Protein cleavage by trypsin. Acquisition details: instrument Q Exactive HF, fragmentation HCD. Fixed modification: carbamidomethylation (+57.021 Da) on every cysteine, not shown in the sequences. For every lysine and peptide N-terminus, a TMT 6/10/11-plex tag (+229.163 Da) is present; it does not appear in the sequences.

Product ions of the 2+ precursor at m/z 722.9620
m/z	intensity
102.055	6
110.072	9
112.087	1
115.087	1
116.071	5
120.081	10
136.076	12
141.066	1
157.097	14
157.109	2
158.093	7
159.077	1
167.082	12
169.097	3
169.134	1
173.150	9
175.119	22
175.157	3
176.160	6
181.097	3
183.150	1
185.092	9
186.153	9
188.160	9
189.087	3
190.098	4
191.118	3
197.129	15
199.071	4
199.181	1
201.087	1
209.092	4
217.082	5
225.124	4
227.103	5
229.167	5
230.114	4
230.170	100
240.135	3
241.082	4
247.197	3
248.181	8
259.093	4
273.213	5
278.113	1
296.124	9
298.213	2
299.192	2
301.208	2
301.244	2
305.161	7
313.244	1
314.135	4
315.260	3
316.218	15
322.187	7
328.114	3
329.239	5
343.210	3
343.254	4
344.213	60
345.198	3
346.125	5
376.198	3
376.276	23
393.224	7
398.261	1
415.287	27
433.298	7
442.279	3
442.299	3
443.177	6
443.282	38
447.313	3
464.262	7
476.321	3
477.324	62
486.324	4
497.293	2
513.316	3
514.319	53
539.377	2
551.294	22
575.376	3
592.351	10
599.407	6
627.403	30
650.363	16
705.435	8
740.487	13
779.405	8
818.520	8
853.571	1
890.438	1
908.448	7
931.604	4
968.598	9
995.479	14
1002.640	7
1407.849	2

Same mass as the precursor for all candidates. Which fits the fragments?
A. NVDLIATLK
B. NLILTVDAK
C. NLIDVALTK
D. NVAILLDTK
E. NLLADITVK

Option D.

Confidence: secure, 99%
Interpreted peaks: {"internal DT-CO": 189.09, "internal DT-H2O": 199.07, "internal DT": 217.08, "intact tag": 230.17, "internal AIL": 298.21, "a_1": 316.22, "b_1": 344.21, "y_1": 376.28, "a_2": 415.29, "b_2": 443.28, "y_2": 477.32, "a_3": 486.32, "b_3-NH3": 497.29, "b_3": 514.32, "y_3": 592.35, "a_4": 599.41, "b_4": 627.40, "y_4": 705.44, "b_5": 740.49, "y_5": 818.52, "b_6": 853.57, "y_6": 931.60, "b_7": 968.60, "y_7": 1002.64}